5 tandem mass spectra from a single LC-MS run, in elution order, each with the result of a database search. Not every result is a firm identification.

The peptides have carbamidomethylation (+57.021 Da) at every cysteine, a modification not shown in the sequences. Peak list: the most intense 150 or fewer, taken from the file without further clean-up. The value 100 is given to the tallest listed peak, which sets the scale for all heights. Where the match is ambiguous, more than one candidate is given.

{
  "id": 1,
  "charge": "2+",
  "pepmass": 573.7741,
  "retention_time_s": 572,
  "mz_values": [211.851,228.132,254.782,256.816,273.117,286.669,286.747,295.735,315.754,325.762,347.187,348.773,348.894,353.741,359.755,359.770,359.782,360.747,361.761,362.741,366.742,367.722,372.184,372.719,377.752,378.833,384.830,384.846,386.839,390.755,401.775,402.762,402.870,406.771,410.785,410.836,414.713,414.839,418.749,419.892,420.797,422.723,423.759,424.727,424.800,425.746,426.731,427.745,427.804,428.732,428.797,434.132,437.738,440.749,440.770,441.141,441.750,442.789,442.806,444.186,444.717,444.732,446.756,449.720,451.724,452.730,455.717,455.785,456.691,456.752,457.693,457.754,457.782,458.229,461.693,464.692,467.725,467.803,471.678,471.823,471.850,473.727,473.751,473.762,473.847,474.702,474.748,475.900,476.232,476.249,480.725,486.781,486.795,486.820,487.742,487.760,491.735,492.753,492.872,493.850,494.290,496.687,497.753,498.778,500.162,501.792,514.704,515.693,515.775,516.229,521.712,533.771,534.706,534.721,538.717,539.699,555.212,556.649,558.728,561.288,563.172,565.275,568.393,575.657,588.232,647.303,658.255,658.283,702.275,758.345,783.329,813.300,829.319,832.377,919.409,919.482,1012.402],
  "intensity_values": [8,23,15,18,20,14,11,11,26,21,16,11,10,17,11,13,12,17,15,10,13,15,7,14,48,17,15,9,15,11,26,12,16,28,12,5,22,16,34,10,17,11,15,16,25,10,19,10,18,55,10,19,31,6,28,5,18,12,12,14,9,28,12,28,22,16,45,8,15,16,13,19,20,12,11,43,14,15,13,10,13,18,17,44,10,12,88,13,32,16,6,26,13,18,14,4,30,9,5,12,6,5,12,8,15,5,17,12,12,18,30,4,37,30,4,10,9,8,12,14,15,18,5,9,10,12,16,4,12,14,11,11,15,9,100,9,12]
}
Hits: unidentified

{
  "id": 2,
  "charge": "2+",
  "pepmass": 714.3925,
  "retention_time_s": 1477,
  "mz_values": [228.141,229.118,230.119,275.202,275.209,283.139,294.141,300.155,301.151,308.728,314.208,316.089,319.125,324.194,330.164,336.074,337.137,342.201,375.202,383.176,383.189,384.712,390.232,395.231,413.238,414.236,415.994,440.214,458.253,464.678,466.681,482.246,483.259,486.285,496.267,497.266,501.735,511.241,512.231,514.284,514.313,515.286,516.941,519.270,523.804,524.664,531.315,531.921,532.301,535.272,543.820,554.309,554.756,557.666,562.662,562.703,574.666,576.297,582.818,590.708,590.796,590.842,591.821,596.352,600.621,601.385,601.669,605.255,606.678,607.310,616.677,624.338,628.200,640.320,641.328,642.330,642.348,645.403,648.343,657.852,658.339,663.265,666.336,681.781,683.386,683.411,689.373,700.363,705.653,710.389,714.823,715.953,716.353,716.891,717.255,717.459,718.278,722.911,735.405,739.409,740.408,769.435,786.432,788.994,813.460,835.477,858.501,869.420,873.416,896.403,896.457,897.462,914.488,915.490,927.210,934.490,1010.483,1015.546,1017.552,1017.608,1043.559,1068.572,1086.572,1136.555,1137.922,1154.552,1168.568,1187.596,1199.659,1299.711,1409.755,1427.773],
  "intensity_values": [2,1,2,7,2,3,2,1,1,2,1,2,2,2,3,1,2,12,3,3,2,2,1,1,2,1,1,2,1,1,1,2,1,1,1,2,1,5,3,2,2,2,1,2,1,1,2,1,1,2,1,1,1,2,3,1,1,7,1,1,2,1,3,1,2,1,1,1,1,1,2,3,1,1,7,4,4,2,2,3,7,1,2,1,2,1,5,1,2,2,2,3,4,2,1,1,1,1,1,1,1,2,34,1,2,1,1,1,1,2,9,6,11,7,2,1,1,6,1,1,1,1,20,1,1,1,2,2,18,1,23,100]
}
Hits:
- IDLATQPIGQ(+0.98)DKK - 98%
Modified residues: deamidation on Q10 | Calculated mass: 1426.7668 Da | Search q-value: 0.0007 | Protein's organism: Caulobacter vibrioides | Residues whose order the peaks leave open: none
Peak annotations:
mz,ion
275.209,y2
390.232,y3
519.270,y4
576.297,y5
689.373,y6
786.432,y7
914.488,y8
1015.546,y9
1086.572,y10
1199.659,y11
657.852,y12^2
229.118,b2
342.201,b3
413.238,b4
514.284,b5
642.348,b6
739.409,b7
641.328,b12^2
384.712,y7-H2O^2
1068.572,y10-H2O
535.272,y10-NH3^2
591.821,y11-NH3^2
324.194,b3-H2O
395.231,b4-H2O
496.267,b5-H2O
624.338,b6-H2O
1136.555,b11-NH3
314.208,a3
1427.773,precursor
283.139,int ATQ-H2O
300.155,int DLA
301.151,int ATQ
414.236,int LATQ
512.231,int PIGQ(+0.98)D
740.408,b7 isotope
915.490,y8 isotope

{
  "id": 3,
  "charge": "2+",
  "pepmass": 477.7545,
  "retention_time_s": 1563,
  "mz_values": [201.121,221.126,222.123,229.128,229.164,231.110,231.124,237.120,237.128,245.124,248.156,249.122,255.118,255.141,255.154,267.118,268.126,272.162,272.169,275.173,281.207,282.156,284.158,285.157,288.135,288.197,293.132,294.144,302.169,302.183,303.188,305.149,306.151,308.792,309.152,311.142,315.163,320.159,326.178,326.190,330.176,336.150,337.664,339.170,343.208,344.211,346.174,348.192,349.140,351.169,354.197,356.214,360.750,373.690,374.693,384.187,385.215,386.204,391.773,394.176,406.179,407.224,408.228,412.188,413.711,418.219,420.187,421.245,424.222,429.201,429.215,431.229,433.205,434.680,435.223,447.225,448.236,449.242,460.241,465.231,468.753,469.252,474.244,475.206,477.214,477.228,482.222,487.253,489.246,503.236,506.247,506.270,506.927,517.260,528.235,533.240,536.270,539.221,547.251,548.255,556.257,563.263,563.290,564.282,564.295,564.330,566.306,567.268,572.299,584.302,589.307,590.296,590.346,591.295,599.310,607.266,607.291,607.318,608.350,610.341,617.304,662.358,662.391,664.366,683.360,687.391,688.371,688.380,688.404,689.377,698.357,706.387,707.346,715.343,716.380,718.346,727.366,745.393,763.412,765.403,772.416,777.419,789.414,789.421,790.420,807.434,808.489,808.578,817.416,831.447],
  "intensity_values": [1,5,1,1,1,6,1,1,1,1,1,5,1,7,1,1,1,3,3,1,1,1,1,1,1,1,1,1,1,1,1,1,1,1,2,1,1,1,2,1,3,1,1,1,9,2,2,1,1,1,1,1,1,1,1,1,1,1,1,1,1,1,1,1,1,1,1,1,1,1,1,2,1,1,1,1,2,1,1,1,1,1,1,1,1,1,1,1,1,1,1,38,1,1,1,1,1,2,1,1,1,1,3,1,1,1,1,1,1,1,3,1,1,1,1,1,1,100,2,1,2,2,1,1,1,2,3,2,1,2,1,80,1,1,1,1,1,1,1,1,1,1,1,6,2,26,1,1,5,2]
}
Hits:
- FTVTYAPR - 99%
Modified residues: none | Calculated mass: 953.4971 Da | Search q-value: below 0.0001 | Protein's organism: Caulobacter vibrioides | Residues whose order the peaks leave open: P7-R8
Peak annotations:
mz,ion
272.169,y2
343.208,y3
506.270,y4
607.318,y5
706.387,y6
807.434,y7
249.122,b2
348.192,b3
255.141,y2-NH3
326.178,y3-NH3
489.246,y4-NH3
245.124,y4-NH3^2
589.307,y5-H2O
590.296,y5-NH3
688.380,y6-H2O
789.421,y7-H2O
231.110,b2-H2O
330.176,b3-H2O
431.229,b4-H2O
221.126,a2
468.753,precursor-H2O^2
201.121,int TV
284.158,int TVT-H2O
302.169,int TVT
433.205,int TYAP
435.223,int VTYA
465.231,int TVTY
344.211,y3 isotope
591.295,y5-NH3 isotope
790.420,y7-H2O isotope

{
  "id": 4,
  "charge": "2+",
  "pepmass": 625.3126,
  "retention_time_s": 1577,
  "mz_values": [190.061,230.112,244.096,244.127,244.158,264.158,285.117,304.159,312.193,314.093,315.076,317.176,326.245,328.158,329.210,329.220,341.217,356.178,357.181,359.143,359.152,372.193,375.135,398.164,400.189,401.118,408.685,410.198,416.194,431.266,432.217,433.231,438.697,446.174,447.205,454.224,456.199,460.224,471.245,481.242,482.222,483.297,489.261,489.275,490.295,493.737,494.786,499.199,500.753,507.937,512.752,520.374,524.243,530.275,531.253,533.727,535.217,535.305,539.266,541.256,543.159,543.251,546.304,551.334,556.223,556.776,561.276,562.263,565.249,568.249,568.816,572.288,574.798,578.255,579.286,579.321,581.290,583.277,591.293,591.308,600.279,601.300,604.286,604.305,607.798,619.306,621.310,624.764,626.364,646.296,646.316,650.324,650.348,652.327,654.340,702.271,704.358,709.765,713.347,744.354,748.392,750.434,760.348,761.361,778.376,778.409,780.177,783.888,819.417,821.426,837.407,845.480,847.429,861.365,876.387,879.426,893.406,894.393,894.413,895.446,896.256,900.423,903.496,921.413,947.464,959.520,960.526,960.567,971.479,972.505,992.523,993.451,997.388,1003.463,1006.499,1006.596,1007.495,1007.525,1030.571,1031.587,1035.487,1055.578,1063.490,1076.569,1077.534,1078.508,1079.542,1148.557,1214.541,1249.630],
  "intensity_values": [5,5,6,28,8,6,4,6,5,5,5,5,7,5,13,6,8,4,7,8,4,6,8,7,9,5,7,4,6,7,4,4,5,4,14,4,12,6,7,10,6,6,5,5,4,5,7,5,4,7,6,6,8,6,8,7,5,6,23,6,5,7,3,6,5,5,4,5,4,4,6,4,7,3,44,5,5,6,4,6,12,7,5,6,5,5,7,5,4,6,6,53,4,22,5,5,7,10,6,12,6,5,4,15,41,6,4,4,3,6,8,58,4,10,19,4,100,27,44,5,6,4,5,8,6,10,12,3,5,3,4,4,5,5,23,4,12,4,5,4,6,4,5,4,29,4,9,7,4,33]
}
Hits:
- TAAIDQAFQER - 99%
Modified residues: none | Calculated mass: 1248.6099 Da | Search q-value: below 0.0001 | Protein's organism: Caulobacter vibrioides | Residues whose order the peaks leave open: E10-R11
Peak annotations:
mz,ion
304.159,y2
432.217,y3
579.286,y4
650.324,y5
778.376,y6
893.406,y7
447.205,y7^2
1006.499,y8
1077.534,y9
539.266,y9^2
1148.557,y10
244.127,b3
561.276,y4-H2O
562.263,y4-NH3
761.361,y6-NH3
876.387,y7-NH3
438.697,y7-NH3^2
454.224,b5-H2O
583.277,b6-NH3
894.413,y7 isotope
1007.495,y8 isotope

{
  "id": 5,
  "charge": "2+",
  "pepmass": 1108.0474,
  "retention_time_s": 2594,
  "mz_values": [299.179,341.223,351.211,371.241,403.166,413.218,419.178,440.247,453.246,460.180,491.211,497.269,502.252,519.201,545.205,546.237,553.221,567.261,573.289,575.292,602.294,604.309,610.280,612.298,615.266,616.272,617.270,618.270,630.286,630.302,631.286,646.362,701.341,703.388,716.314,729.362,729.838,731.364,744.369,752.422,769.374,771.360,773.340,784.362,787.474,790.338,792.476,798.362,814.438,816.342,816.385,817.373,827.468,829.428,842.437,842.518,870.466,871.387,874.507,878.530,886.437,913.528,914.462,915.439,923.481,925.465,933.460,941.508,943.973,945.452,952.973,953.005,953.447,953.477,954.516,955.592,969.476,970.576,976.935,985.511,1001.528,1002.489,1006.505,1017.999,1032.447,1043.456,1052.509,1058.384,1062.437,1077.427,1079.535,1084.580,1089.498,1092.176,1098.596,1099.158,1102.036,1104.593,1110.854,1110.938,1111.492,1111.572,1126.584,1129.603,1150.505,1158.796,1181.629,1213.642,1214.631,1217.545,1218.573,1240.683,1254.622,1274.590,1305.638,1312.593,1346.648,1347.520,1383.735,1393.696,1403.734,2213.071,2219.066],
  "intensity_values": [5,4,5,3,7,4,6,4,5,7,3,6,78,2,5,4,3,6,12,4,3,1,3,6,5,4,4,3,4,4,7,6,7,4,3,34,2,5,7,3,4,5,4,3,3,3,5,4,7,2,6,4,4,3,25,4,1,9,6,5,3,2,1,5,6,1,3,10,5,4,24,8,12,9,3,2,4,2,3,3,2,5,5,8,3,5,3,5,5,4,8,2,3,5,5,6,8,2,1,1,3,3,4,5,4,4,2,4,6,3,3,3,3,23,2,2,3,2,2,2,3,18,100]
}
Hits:
- IACDGLVIVGQSSVDQAPVTGE - 99%
Modified residues: only the fixed ones | Calculated mass: 2214.0838 Da | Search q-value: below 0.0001 | Protein's organism: Caulobacter vibrioides | Residues whose order the peaks leave open: I1-D4, G5-L6, P18-E22
Peak annotations:
mz,ion
502.252,y5
573.289,y6
701.341,y7
816.385,y8
915.439,y9
1002.489,y10
1089.498,y11
1217.545,y12
1274.590,y13
460.180,b4
630.286,b6
729.362,b7
842.437,b8
941.508,b9
1126.584,b11
1213.642,b12
798.362,y8-H2O
923.481,b9-H2O
602.294,a6
1098.596,a11

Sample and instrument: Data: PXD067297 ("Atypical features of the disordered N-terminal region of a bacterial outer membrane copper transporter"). The sample under study is from Caulobacter vibrioides NA1000. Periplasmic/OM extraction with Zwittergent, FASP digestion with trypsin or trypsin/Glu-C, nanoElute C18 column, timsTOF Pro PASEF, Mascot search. Experimental condition: strain: NA1000; medium: PYE. Enzyme used for proteolysis: trypsin. MS instrument: timsTOF Pro.